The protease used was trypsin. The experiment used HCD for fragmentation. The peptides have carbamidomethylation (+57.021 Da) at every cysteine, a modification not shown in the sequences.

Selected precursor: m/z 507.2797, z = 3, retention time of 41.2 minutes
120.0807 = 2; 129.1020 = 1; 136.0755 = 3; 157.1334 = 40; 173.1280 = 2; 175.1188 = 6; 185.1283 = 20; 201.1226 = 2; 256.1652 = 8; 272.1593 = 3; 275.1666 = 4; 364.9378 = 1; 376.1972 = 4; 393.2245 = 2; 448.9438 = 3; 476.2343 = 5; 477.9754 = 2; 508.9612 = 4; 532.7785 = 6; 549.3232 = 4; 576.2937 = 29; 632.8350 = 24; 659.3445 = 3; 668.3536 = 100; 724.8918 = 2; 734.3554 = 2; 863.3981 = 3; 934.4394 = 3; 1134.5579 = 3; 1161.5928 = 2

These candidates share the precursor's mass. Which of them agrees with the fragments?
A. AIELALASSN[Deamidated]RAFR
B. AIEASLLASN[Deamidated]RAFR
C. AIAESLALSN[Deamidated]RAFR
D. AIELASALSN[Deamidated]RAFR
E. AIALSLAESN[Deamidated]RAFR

Which one? E, AIALSLAESN[Deamidated]RAFR.

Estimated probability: 99%
Assignments: 668.35 = y12^2, 157.13 = a2, 576.29 = y10^2, 632.84 = y11^2, 185.13 = b2, 256.17 = b3, 532.78 = y9^2, 175.12 = y1, 476.23 = y8^2, 376.20 = y6^2, 549.32 = y4, 275.17 = y4^2, 659.34 = y12-H2O^2, 863.40 = y7-NH3, 272.16 = internal ALS, 1134.56 = y10-NH3, 934.44 = y8-NH3, 120.08 = imm. F, 201.12 = internal LS, 173.13 = internal LS-CO, 724.89 = y13^2, 734.36 = y6-NH3, 393.22 = y3